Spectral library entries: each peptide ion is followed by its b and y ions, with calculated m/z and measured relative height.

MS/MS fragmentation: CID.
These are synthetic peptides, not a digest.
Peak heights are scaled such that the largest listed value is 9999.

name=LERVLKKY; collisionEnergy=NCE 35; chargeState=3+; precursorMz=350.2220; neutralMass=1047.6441
182.08 500 <y1>
243.13 500 <b2>
249.66 100 <b4^2>
276.18 200 <y4^2>
306.20 100 <b5^2>
310.18 500 <y2>
370.24 200 <b6^2>
399.24 100 <b3>
403.77 3200 <y6^2>
434.29 1600 <b7^2>
438.27 700 <y3>
468.29 9999 <y7^2>
498.30 400 <b4>
551.36 200 <y4>
611.39 200 <b5>
739.48 700 <b6>

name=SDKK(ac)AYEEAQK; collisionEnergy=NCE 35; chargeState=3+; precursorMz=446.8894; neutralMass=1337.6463
147.11 600 <y1>
203.07 900 <b2>
238.13 100 <y4^2>
251.14 300 <b4^2>
275.17 400 <y2>
286.66 2300 <b5^2>
302.65 300 <y5^2>
331.16 400 <b3>
346.21 3000 <y3>
368.19 4899 <b6^2>
384.18 4299 <y6^2>
419.70 700 <y7^2>
432.71 4499 <b7^2>
475.25 7299 <y4>
497.23 1200 <b8^2>
501.27 1000 <b4>
504.75 300 <y8^2>
532.75 1700 <b9^2>
568.80 4399 <y9^2>
572.30 4699 <b5>
596.78 1100 <b10^2>
604.29 9999 <y5>
626.31 1999 <y10^2>
735.37 1500 <b6>
767.36 3300 <y6>
838.39 200 <y7>
864.41 400 <b7>
1064.49 100 <b9>

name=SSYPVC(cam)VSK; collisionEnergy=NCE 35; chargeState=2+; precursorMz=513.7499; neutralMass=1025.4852
175.07 400 <b2>
234.14 200 <y2>
338.13 700 <b3>
345.19 600 <y6^2>
426.72 7997 <y7^2>
435.19 100 <b4>
470.23 200 <y8^2>
493.24 300 <y4>
592.31 300 <y5>
689.37 9999 <y6>
793.35 200 <b7>
852.43 1999 <y7>
880.39 100 <b8>

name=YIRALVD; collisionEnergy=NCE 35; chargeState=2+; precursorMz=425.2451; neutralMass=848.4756
134.04 2976 <y1>
233.11 3928 <y2>
277.15 2262 <b2>
309.19 357 <b5^2>
346.20 476 <y3>
358.73 9047 <b6^2>
417.23 4643 <y4>
433.26 714 <b3>
504.29 476 <b4>
573.34 4404 <y5>
617.38 5952 <b5>
716.45 9999 <b6>

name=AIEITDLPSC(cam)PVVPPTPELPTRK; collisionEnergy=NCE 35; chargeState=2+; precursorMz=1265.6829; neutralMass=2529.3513
501.31 100 <y4>
614.40 200 <y5>
643.33 400 <b6>
756.41 400 <b7>
840.49 600 <y7>
853.47 300 <b8>
887.98 600 <y16^2>
941.54 100 <y8>
944.52 2099 <y17^2>
1002.04 200 <y18^2>
1038.59 200 <y9>
1052.56 300 <y19^2>
1100.53 400 <b10>
1109.10 300 <y20^2>
1135.65 9999 <y10>
1173.62 200 <y21^2>
1234.72 1600 <y11>
1296.65 100 <b12>
1395.72 1000 <b13>
1430.84 1100 <y13>
1590.87 200 <y14>
1677.90 200 <y15>
1774.95 2400 <y16>
1888.04 200 <y17>

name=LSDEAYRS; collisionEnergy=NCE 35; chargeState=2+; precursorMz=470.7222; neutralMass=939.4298
201.12 3401 <b2>
262.15 1500 <y2>
316.15 1200 <b3>
370.66 700 <y6^2>
414.18 600 <y7^2>
418.20 7001 <b7^2>
425.21 4599 <y3>
445.19 1999 <b4>
496.25 4699 <y4>
516.23 1700 <b5>
625.29 2199 <y5>
679.29 600 <b6>
740.32 9999 <y6>
827.35 2700 <y7>
835.39 500 <b7>

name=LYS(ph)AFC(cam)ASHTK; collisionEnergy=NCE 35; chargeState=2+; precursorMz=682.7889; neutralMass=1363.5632
248.16 1700 <y2>
272.15 800 <y5^2>
277.15 3000 <b2>
352.16 300 <y6^2>
385.22 2700 <y3>
425.70 1000 <y7^2>
444.15 3000 <b3>
461.22 700 <y8^2>
472.25 4699 <y4>
515.19 200 <b4>
543.29 4699 <y5>
544.72 8900 <y9^2>
559.21 600 <b9^2>
609.74 1000 <b10^2>
626.25 3798 <y10^2>
662.26 800 <b5>
703.32 9999 <y6>
822.29 300 <b6>
850.39 9799 <y7>
921.42 7797 <y8>
980.36 900 <b8>
1088.42 3701 <y9>
1117.42 2099 <b9>
1218.46 700 <b10>

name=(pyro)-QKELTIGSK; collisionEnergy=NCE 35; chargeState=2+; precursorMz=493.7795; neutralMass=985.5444
147.11 300 <y1>
234.14 700 <y2>
240.13 4299 <b2>
241.63 400 <b4^2>
291.17 5698 <y3>
292.16 400 <b5^2>
369.18 2600 <b3>
404.25 4799 <y4>
420.73 100 <b8^2>
438.26 200 <y8^2>
482.26 3701 <b4>
505.30 9398 <y5>
583.31 1100 <b5>
618.38 6201 <y6>
696.39 1200 <b6>
747.42 9999 <y7>
753.41 200 <b7>
840.45 400 <b8>

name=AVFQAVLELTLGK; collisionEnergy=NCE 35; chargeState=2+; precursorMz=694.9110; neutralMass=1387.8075
204.13 700 <y2>
317.22 2300 <y3>
318.18 700 <b3>
330.70 800 <y6^2>
418.27 5698 <y4>
436.78 200 <y8^2>
446.24 1300 <b4>
517.28 3000 <b5>
531.35 3999 <y5>
609.86 9999 <y11^2>
616.35 4499 <b6>
659.39 800 <y12^2>
660.39 5898 <y6>
729.43 3999 <b7>
773.48 7099 <y7>
858.47 2500 <b8>
872.55 6801 <y8>
943.58 5297 <y9>
971.56 5200 <b9>
1071.64 1899 <y10>
1072.60 3401 <b10>
1185.69 900 <b11>
1218.71 2099 <y11>
1242.71 1300 <b12>

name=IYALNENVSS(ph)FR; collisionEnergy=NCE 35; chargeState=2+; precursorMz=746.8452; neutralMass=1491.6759
277.15 4699 <b2>
322.19 1000 <y2>
348.19 7900 <b3>
461.28 2900 <b4>
489.19 200 <y3>
516.71 1000 <y8^2>
573.25 1100 <y9^2>
575.32 1800 <b5>
576.22 9501 <y4>
608.77 4199 <y10^2>
675.29 2400 <y5>
690.30 4499 <y11^2>
704.36 2800 <b6>
789.33 6498 <y6>
818.40 800 <b7>
917.47 3300 <b8>
918.37 3601 <y7>
1004.50 100 <b9>
1032.41 9999 <y8>
1145.50 4799 <y9>
1171.50 100 <b10>
1216.54 6201 <y10>
1318.57 500 <b11>

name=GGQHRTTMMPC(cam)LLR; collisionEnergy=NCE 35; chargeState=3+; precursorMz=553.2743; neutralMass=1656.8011
175.12 300 <y1>
201.15 100 <y3^2>
243.11 100 <b3>
268.64 100 <b5^2>
288.20 400 <y2>
319.16 200 <b6^2>
329.69 3899 <y5^2>
369.69 1100 <b7^2>
380.17 300 <b4>
395.21 900 <y6^2>
401.29 600 <y3>
435.21 4399 <b8^2>
460.73 200 <y7^2>
500.73 7099 <b9^2>
511.25 400 <y8^2>
536.27 1000 <b5>
561.32 800 <y4>
629.27 500 <b11^2>
637.32 300 <b6>
639.83 1500 <y10^2>
658.37 9999 <y5>
685.81 300 <b12^2>
708.36 3200 <y11^2>
738.36 400 <b7>
742.35 900 <b13^2>
772.39 500 <y12^2>
789.41 1600 <y6>
800.90 200 <y13^2>
869.40 1000 <b8>
920.45 600 <y7>
1000.45 1300 <b9>
1021.50 200 <y8>

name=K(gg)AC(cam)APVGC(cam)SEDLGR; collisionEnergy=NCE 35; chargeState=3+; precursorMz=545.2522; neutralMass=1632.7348
175.12 300 <y1>
232.14 2199 <y2>
273.13 200 <b4^2>
295.15 200 <y5^2>
314.18 1400 <b2>
321.66 4599 <b5^2>
338.67 1300 <y6^2>
345.22 2099 <y3>
371.19 4599 <b6^2>
399.70 3798 <b7^2>
418.68 6098 <y7^2>
447.19 8900 <y8^2>
460.25 5097 <y4>
474.21 2400 <b3>
479.72 6498 <b8^2>
496.73 600 <y9^2>
523.23 5000 <b9^2>
580.77 2900 <y11^2>
587.75 2400 <b10^2>
589.29 5200 <y5>
642.30 600 <b5>
645.27 2800 <b11^2>
660.79 2199 <y12^2>
676.33 9999 <y6>
696.31 100 <y13^2>
701.81 2600 <b12^2>
730.32 800 <b13^2>
741.37 7797 <b6>
798.39 2700 <b7>
836.36 2400 <y7>
893.38 7997 <y8>
958.42 800 <b8>
992.45 500 <y9>
1045.46 200 <b9>
1089.50 100 <y10>

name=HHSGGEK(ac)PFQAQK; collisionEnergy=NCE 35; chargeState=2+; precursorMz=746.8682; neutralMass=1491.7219
275.17 3701 <y2>
346.21 500 <y3>
362.16 200 <b3>
474.27 200 <y4>
510.24 200 <b9^2>
574.27 600 <b10^2>
605.24 800 <b6>
609.81 800 <y11^2>
621.34 100 <y5>
673.82 1800 <b12^2>
678.34 9999 <y12^2>
718.39 3000 <y6>
775.35 2600 <b7>
872.40 100 <b8>
888.49 1000 <y7>
1017.54 200 <y8>
1019.47 500 <b9>
1074.56 400 <y9>
1131.58 3100 <y10>
1147.53 1100 <b10>
1218.61 8798 <y11>
1346.62 300 <b12>
1355.67 100 <y12>

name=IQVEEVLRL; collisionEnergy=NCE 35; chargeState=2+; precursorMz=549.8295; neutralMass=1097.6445
242.15 2800 <b2>
288.20 1000 <y2>
341.22 1000 <b3>
401.29 1000 <y3>
470.26 1100 <b4>
484.28 9999 <b8^2>
493.29 1400 <y8^2>
500.36 700 <y4>
599.30 300 <b5>
629.40 900 <y5>
698.37 500 <b6>
758.44 3000 <y6>
811.46 500 <b7>
857.51 7900 <y7>
967.56 600 <b8>
985.57 200 <y8>